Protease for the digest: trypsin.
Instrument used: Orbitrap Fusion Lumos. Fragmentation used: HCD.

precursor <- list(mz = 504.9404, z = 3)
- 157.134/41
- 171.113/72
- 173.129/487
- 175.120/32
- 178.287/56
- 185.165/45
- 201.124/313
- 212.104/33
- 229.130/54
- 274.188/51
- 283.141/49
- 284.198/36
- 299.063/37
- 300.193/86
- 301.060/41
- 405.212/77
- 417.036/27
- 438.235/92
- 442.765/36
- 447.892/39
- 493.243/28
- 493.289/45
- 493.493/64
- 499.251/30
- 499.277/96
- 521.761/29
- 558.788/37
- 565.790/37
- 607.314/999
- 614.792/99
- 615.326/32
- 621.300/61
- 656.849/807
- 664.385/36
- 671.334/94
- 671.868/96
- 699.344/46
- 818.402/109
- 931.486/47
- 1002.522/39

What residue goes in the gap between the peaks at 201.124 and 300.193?
Gap of 99.069 observed, consistent with residue mass 99.068 for valine (V).

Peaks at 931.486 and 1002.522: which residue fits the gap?
The distance between the peaks is 71.036, which fits the residue mass of alanine (A), 71.037.

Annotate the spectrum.
  607.31 y11(2+)
  656.85 y12(2+)
  173.13 a2
  201.12 b2
  818.40 y7
  438.24 y12(3+)
  300.19 b3
  405.21 y11(3+)
  171.11 internal LG
  274.19 y2
  283.14 internal PNA
  931.49 y8
  1002.52 y9
  558.79 y10(2+)
  212.10 internal PN
  175.12 y1

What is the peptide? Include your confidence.
SIVPNALGKDDEVR, almost certain